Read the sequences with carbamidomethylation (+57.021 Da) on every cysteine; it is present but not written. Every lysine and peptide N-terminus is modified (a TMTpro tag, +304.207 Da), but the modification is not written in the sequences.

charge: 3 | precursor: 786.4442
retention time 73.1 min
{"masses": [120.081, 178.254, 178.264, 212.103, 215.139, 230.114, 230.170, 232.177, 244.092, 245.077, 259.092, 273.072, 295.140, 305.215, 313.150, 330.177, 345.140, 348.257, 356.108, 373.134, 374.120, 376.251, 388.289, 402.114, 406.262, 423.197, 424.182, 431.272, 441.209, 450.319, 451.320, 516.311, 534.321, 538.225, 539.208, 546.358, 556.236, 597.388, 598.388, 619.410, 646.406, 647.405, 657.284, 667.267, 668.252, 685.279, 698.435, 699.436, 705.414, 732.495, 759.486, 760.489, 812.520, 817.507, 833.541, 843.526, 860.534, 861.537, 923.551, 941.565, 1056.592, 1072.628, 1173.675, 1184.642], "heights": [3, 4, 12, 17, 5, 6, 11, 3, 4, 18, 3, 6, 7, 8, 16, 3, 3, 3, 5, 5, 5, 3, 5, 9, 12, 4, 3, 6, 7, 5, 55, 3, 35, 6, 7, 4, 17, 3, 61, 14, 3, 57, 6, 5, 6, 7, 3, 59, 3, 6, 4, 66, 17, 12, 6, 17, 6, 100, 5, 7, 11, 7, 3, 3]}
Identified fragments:
imm(F)	120.08
int PN	212.10
int LT	215.14
int TQ	230.11
int QD	244.09
int DE	245.08
int TPN-H2O	295.14
cleaved tag	305.22
int TPN	313.15
int TQD	345.14
int QDE	373.13
b1	406.26
int PNTQ	441.21
y1	451.32
b2-H2O	516.31
b2	534.32
int PNTQD	556.24
y2	598.39
a3	619.41
b3	647.41
int PNTQDE	685.28
y3	699.44
a4	732.50
b4	760.49
y4	812.52
a5	833.54
b5-H2O	843.53
b5	861.54
y5-H2O	923.55
y5	941.57
y6	1056.59
b7	1072.63
b8	1173.68
y7	1184.64
Peptide: TQILTPNTQDELTFK
Probability: 99%
Modified residues: only the fixed ones
Chemical formula: C93[13C]14H175N21[15N]4O33
Precursor mass error: -1.2 ppm
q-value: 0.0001
Protein: N-acetylgalactosamine kinase (Galk2, Q68FH4)
Protein positions: 313-327
Taxon: Mus musculus
Measured neutral mass: 2356.311 Da
Residues the ladder does not order: P6-N7

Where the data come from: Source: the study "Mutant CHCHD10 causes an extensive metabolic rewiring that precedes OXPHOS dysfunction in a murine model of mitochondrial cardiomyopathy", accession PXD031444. The sample was obtained from Mus musculus. Sample conditions: material: heart. Protease for the digest: trypsin. Instrument: Orbitrap Fusion Lumos, HCD.